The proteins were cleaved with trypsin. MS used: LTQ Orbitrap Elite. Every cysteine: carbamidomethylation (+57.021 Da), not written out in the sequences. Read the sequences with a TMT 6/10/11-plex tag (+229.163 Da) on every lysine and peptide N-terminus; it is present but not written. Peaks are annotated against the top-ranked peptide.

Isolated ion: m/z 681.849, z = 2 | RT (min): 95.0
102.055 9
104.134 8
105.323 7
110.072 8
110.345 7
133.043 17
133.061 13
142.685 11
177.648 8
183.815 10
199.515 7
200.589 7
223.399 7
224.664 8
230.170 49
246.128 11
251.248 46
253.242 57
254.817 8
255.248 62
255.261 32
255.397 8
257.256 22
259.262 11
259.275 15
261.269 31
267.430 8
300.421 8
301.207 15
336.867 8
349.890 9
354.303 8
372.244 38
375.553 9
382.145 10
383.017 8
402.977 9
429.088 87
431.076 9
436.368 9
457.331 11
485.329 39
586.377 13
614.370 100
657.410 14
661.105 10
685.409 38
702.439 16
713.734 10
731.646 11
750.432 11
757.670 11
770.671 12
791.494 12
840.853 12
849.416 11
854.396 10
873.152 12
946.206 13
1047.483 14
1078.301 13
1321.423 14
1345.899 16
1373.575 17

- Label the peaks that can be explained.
  133.061 -> y1, 301.207 -> b1, 372.244 -> b2, 485.329 -> b3, 614.370 -> b4, 685.409 -> b5, 457.331 -> a3, 586.377 -> a4, 657.410 -> a5, 102.055 -> imm E, 133.043 -> imm C(cam), 230.170 -> whole tag

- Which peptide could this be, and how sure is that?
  {"AALEAQGSCLN": "99%"}

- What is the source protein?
  Serine hydroxymethyltransferase (A0A3Q2C8F6), residues 111 to 121; it is shared, with other genes numbering 1.

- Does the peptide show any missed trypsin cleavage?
  None.

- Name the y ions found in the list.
  y1.